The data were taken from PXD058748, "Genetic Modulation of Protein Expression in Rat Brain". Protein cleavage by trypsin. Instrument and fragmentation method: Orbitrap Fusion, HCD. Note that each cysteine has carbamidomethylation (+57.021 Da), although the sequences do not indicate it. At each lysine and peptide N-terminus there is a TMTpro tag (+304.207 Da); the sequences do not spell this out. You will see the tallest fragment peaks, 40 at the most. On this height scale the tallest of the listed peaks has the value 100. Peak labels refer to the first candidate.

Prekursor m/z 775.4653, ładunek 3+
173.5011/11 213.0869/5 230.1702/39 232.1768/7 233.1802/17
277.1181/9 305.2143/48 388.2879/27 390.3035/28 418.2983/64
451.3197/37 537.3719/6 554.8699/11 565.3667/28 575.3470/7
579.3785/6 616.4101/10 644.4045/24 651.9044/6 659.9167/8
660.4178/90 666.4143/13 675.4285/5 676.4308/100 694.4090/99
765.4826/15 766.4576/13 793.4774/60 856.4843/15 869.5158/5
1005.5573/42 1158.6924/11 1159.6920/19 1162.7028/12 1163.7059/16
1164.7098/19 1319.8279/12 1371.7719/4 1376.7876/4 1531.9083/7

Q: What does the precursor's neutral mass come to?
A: 2323.374 Da, obtained as 3 × (m/z − 1.00728).

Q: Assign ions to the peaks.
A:
ion	m/z
int(PD)	213.0869
int(FE)	277.1181
whole tag	305.2143
a1	390.3035
b1	418.2983
y1	451.3197
a2	537.3719
y4(2+)	554.8699
b2	565.3667
y2	579.3785
int(PNK)	644.4045
y6-17(2+)	651.9044
y6(2+)	660.4178
a3	666.4143
y3	676.4308
b3	694.4090
a4	765.4826
y8(2+)	766.4576
b4	793.4774
int(PDPNK)	856.4843
int(PNKPQ)	869.5158
b6	1005.5573
y6	1319.8279
y8	1531.9083

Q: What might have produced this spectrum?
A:
#1 LFEVPDPNKPQK, very strong

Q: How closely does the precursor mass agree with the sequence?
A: +0.8 ppm, based on a calculated m/z of 775.4647.

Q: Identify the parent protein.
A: IQ motif and SEC7 domain-containing protein 1 (Iqsec1, A0A0G2JUG7), residues 758 to 769.